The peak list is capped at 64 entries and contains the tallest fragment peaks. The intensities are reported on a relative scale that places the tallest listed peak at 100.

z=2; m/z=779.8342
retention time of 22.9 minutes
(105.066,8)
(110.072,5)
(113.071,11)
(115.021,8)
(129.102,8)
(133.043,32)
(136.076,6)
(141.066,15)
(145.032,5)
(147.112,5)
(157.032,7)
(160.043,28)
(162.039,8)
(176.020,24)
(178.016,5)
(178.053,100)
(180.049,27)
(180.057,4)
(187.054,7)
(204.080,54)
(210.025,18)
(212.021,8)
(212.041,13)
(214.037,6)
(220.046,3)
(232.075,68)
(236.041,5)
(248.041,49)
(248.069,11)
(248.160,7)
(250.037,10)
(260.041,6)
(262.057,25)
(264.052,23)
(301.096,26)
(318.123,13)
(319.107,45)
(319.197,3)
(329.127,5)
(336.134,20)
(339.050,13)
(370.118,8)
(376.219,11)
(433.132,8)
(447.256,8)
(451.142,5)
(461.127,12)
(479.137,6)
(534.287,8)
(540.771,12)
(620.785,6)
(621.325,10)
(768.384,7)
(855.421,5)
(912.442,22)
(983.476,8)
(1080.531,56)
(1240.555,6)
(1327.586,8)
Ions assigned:
147.112	y1+
248.160	y2+
319.197	y3+
376.219	y4+
447.256	y5+
534.287	y6+
621.325	y7+
768.384	y8+
855.421	y9+
912.442	y10+
983.476	y11+
1080.531	y12+
540.771	y12++
1240.555	y13+
620.785	y13++
1327.586	y14+
232.075	b2+
319.107	b3+
479.137	b4+
129.102	y1-H2O+
301.096	b3-H2O+
461.127	b4-H2O+
133.043	a1+
204.080	a2+
451.142	a4+
248.069	int SC(+57.02)
329.127	int C(+57.02)PA
Suggested sequence: C(+57.02)ASC(+57.02)PAGSFSSAGATK
Confidence: 99%
Also possible: none
Error: -0.9 ppm
Explained intensity: 48%
Backbone bonds with an ion: 14 of 15
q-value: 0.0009
Measured neutral mass: 1557.654 Da
Order taken from the database: C1-A2

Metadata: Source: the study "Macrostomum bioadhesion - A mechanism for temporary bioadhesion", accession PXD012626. Taxon: Macrostomum lignano. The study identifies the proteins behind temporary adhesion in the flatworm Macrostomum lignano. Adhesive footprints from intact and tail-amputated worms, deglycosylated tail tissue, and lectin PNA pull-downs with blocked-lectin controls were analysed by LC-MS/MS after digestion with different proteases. The sample: strain: DV1; material: adhesive footprints. Proteins were digested with trypsin. Note that the data were acquired on Q Exactive with HCD fragmentation.